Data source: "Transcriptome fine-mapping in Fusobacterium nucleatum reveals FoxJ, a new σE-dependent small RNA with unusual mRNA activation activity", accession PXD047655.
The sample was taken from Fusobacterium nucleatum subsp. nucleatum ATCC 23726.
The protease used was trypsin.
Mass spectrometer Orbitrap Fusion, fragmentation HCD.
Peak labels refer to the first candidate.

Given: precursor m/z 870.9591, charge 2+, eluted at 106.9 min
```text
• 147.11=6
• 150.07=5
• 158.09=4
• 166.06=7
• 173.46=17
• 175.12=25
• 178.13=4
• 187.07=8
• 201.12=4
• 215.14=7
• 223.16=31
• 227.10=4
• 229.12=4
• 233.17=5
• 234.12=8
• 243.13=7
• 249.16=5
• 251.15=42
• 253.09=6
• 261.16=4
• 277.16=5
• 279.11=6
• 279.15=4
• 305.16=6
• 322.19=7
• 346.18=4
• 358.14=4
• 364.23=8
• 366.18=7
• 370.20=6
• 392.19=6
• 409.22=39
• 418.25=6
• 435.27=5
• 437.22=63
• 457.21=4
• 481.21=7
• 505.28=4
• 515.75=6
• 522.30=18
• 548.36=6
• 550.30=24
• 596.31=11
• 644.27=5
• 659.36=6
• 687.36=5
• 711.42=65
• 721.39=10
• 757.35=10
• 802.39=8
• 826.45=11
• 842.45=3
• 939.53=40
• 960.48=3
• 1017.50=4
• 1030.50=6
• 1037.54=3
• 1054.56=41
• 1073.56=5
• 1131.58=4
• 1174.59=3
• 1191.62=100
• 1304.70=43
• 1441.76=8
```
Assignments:
175.12,y1
322.19,y2
435.27,y3
548.36,y4
711.42,y5
826.45,y6
939.53,y7
1054.56,y8
1191.62,y9
596.31,y9^2
1304.70,y10
1441.76,y11
721.39,y11^2
842.45,y13^2
187.07,b2
437.22,b4
550.30,b5
687.36,b6
802.39,b7
1030.50,b9
515.75,b9^2
158.09,y1-NH3
305.16,y2-NH3
418.25,y3-NH3
1037.54,y8-NH3
1174.59,y9-NH3
409.22,a4
522.30,a5
659.36,a6
201.12,internal DL-CO
215.14,internal EI-CO
223.16,internal IH-CO
229.12,internal DL
233.17,internal LF-CO
243.13,internal EI
249.16,internal YL-CO
251.15,internal IH
253.09,internal HD
261.16,internal LF
277.16,internal YL
364.23,internal IHL
366.18,internal LHD
481.21,internal HDLD
Leading candidate: GEIHLHDLDYLLFR
Chance of being right: 0.99
Mods: none
Chemical formula: C81H121N21O22
Calculated monoisotopic mass: 1739.8995 Da
Share of listed intensity explained: 86%
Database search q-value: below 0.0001
Source protein: Anaerobic ribonucleoside-triphosphate reductase (nrdD, D5RA83)
Residues: 155-168
Precursor neutral mass: 1739.904 Da
Stretches of unproven order: none